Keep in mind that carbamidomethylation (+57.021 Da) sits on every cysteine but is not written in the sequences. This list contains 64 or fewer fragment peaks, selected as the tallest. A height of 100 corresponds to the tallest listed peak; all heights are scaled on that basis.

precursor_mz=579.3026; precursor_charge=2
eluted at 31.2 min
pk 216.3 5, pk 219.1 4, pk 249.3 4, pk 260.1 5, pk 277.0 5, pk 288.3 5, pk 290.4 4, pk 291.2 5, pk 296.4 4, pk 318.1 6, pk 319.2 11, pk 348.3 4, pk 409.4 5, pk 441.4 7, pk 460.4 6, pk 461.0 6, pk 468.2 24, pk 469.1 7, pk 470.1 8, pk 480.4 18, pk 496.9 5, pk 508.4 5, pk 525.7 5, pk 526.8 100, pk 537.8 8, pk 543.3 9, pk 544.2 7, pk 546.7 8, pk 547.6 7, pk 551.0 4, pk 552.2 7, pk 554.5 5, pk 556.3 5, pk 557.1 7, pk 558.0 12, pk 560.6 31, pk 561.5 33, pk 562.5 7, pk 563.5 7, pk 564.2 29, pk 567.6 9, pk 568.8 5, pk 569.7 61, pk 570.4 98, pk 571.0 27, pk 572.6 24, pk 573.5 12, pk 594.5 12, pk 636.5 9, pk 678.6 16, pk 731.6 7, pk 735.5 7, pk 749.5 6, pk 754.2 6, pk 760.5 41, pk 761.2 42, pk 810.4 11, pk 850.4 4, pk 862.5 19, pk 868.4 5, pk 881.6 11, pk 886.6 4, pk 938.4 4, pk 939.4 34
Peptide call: PVVIANCGQLS - confident
Modified residues: only the fixed ones | Calculated monoisotopic mass: 1156.5910 Da | Precursor error: -0.3 ppm | Backbone bonds with an ion: 5 of 10 | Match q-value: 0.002 | Measured neutral mass: 1156.591 Da | Residues whose order the peaks leave open: P1-V3, C7-Q9, L10-S11
Fragment ions: 219.1: y2, 296.4: b3, 409.4: b4, 480.4: b5, 564.2: y5, 570.4: parent-H2O++, 594.5: b6, 678.6: y6, 749.5: y7, 862.5: y8, 939.4: b9

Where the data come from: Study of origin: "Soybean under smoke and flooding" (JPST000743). Experimental condition: organism: Glycine max. The protein sample was treated with trypsin for digestion. Measurements were performed with LTQ Orbitrap as the instrument. Fragment masses are of low resolution, good to about 0.5 m/z.